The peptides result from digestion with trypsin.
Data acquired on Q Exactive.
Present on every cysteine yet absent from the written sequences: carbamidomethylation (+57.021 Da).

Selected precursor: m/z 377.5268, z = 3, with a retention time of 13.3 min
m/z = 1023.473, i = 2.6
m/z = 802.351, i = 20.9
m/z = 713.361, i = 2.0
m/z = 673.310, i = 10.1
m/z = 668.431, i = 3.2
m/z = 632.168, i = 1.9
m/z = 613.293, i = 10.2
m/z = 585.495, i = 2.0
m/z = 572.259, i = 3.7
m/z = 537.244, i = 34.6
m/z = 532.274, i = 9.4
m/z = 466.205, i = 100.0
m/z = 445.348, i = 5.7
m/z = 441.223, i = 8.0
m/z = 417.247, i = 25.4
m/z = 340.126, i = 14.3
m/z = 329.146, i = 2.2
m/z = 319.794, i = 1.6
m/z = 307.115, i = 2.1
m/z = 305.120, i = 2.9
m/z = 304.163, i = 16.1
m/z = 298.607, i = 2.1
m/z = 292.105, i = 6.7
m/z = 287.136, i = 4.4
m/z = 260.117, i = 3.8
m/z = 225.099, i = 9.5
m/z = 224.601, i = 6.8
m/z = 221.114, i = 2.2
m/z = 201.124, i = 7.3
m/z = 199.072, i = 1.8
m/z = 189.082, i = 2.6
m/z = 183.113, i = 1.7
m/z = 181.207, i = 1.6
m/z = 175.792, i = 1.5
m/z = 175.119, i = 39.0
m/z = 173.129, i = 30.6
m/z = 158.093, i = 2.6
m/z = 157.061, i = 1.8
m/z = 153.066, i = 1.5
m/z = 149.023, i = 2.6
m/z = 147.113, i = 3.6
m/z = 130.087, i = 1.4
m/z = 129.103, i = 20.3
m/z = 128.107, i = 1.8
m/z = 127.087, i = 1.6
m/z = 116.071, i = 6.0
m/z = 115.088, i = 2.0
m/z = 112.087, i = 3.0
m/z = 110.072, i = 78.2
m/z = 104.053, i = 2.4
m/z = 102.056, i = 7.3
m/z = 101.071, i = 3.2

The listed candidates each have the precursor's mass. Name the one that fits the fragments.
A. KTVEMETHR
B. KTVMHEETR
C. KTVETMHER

Final answer: C, KTVETMHER.

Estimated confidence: secure
Interpreted peaks: 175.119 y1, 304.163 y2, 441.223 y3, 221.114 y3++, 572.259 y4, 673.310 y5, 802.351 y6, 158.093 y1-NH3, 287.136 y2-NH3, 102.056 imm E, 104.053 imm M, 110.072 imm H, 112.087 imm R-NH3